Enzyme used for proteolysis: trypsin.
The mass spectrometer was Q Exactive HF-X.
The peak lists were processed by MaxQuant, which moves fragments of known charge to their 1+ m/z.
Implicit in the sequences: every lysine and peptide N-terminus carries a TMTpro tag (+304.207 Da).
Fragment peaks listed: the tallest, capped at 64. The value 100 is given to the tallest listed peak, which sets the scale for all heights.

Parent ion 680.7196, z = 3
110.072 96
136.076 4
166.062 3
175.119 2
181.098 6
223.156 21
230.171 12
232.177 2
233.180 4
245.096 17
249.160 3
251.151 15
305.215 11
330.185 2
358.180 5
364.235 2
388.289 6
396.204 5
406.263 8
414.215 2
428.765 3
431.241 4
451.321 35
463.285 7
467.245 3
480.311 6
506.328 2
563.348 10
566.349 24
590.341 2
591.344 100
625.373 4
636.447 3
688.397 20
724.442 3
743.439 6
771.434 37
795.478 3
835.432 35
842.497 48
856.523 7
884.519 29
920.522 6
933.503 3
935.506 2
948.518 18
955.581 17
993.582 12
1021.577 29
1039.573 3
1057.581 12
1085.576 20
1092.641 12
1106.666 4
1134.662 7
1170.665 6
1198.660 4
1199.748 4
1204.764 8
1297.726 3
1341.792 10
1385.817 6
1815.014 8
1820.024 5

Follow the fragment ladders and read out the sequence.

In neutral form, the 3+ precursor at m/z 680.7196 has a mass of 2039.137 Da.

y-ion ladder, read starting at the C-terminus, from H2O plus a proton (19.018):
y1 451.321: +432.303 = K(+304.21)
y2 566.349: +115.028 = D
y4 842.497: +276.148 = a gap (could be L/I + Y, in either order)
y5 955.581: +113.084 = L/I
y6 1092.641: +137.060 = H
MH+ exceeds the last y ion by 947.50, corresponding to an open gap

b ions: N-terminus first, starting mass one proton (1.007):
b1 406.263: +405.256 = T with the terminal +304.21
b2 463.285: +57.022 = G
b3 591.344: +128.059 = Q
b4 688.397: +97.053 = P
b5 835.432: +147.035 = M(+15.99)
b6 948.518: +113.086 = L/I
b7 1085.576: +137.058 = H
b8 1198.660: +113.084 = L/I

These steps get as far as TGQPM(ox)LHL{276.148}DK, leaving the gaps open. L = Leu or Ile.

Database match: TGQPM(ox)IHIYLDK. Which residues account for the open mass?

- YL: calculated 276.147, observed 276.148
The whole peptide comes to 2039.137 Da, against 2039.137 measured.

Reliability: 0.99
Ions assigned:
imm. H: 110.072
imm. Y: 136.076
IH-CO internal: 223.156
PM(ox) internal: 245.096
IH internal: 251.151
intact tag: 305.215
PM(ox)I internal: 358.180
IHI internal: 364.235
b1+: 406.263
HIY internal: 414.215
y1+: 451.321
b2+: 463.285
a3+: 563.348
y2+: 566.349
b3+: 591.344
b4+: 688.397
b5-CH4SO+: 771.434
b5+: 835.432
y4+: 842.497
b6-CH4SO+: 884.519
a6+: 920.522
b6+: 948.518
y5+: 955.581
b7-CH4SO+: 1021.577
a7+: 1057.581
b7+: 1085.576
y6+: 1092.641
b8-CH4SO+: 1134.662
a8+: 1170.665
b8+: 1198.660
b9-CH4SO+: 1297.726
y9-CH4SO+: 1385.817